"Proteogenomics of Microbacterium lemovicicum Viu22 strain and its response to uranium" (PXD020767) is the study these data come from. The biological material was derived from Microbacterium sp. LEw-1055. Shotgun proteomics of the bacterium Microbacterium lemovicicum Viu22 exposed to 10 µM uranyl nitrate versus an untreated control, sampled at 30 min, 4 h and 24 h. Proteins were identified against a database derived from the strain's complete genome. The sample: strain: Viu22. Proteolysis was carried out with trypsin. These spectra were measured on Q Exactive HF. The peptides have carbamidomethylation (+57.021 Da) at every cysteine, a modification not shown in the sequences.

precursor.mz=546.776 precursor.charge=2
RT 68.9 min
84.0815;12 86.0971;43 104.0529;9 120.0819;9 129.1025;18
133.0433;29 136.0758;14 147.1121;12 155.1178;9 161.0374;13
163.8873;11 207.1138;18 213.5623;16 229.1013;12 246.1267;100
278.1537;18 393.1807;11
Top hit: CIELAIDMK - 90%
PTMs: only the fixed ones
Molecular formula: C46H81N11O15S2
Theoretical neutral mass: 1091.5355 Da
Share of listed intensity explained: 71%
From protein: 3-dehydroquinate synthase (aroB, A0A147F259)
Protein positions: 217-225
Neutral mass: 1091.537 Da
Residues whose order the peaks leave open: C1-I6
Ions assigned: y(1) at 147.1121 | y(2) at 278.1537 | y(3) at 393.1807 | y(1)-18 at 129.1025 | a(1) at 133.0433 | a(2) at 246.1267 | imm(K-17) at 84.0815 | imm(L/I) at 86.0971 | imm(M) at 104.0529